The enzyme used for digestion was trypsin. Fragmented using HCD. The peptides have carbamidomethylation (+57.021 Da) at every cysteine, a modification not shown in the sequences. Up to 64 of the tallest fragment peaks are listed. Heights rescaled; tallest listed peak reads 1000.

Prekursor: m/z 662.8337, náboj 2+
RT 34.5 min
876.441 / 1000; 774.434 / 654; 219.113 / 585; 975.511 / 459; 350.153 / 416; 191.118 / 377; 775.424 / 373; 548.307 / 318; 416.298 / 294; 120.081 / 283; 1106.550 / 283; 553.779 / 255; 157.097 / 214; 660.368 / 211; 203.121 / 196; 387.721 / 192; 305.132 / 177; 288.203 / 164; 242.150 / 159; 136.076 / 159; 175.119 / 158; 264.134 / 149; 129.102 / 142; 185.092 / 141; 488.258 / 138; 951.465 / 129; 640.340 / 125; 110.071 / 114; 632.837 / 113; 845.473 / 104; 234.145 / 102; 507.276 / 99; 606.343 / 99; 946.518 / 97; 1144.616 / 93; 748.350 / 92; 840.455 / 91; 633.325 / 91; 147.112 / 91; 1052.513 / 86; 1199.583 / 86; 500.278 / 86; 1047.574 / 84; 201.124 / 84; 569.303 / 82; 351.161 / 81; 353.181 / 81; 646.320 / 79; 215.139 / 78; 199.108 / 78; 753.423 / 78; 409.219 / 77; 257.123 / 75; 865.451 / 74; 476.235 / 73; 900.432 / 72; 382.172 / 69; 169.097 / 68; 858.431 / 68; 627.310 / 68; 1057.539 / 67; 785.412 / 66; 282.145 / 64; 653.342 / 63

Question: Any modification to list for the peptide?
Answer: No, there is none to report.

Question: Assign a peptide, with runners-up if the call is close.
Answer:
* AFMVTDEDIRK 99%

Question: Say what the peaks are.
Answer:
imm(F)	120.081
y1-H2O	129.102
y1	147.112
a2	191.118
internal VT	201.124
b2	219.113
b3	350.153
y3	416.298
y8++	488.258
y9++	553.779
y10++	627.310
y5	660.368
y7-H2O	858.431
y7	876.441
y8	975.511
y9	1106.550
Another precursor seems to contribute: LQQQAALSPTTAPAVSSVSK (3+), giving y2 234.145, b2 242.150, y5 507.276, b5 569.303, y6 606.343, b6 640.340, b7 753.423, y8 774.434, b8 840.455, y9 845.473, y10 946.518, y11 1047.574, y12 1144.616